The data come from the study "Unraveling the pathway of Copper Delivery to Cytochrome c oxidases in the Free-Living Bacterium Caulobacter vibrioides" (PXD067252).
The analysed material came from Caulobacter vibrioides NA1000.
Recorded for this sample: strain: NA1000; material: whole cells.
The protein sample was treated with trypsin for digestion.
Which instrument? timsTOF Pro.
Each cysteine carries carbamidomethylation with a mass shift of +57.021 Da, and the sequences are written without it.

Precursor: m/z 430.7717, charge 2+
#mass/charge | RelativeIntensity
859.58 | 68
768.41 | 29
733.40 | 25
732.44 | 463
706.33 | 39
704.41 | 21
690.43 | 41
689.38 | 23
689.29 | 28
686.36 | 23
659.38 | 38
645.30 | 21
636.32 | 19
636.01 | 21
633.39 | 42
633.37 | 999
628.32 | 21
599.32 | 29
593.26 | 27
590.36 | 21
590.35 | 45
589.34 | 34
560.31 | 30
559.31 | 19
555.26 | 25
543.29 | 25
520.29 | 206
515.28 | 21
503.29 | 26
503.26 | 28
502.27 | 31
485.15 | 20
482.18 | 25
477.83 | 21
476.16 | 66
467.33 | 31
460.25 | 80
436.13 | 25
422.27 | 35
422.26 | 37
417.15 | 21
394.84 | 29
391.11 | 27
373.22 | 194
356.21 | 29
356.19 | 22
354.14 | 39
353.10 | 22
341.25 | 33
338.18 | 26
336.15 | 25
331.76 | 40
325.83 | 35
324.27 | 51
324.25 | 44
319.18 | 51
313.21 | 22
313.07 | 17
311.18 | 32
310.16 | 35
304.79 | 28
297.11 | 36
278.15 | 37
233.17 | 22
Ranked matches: {"KVIFPTR": "near certain"}
Mods: none
Molecular formula: C41H69N11O9
Monoisotopic mass: 859.5280 Da
Precursor mass error: +1.0 ppm
Matched intensity: 53%
Species: Caulobacter vibrioides
Measured neutral mass: 859.529 Da
Order not fixed by the main ion series: P5-R7
Ion assignments: 373.22: y3; 520.29: y4; 633.37: y5; 732.44: y6; 341.25: b3; 356.19: y3-NH3; 503.26: y4-NH3; 422.26: prec-NH3^2